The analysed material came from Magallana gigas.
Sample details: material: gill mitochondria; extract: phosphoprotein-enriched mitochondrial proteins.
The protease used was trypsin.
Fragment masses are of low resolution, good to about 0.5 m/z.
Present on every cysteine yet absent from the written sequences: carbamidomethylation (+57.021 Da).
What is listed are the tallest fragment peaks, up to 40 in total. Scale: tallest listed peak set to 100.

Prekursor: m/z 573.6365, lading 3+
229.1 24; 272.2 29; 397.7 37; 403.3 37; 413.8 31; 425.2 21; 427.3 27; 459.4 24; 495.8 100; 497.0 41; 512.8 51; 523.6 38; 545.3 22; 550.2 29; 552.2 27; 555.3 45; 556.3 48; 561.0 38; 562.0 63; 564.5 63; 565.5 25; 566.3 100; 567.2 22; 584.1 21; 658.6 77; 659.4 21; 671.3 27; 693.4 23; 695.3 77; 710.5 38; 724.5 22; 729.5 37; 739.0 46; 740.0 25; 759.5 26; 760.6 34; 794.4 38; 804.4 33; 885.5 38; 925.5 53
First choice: WIVTASAPVVEYMPR
Posterior probability: 99%
Theoretical neutral mass: 1717.8862 Da
Precursor error: +0.9 ppm
Matched intensity: 40%
Peak annotations:
y(2)	272.2
y(3)	403.3
y(4)	566.3
y(5)	695.3
y(6)	794.4
y(8)++	495.8
y(13)++	710.5
b(7)	729.5
b(8)++	413.8
b(9)	925.5
b(10)++	512.8
b(13)++	724.5
y(4) M+1	567.2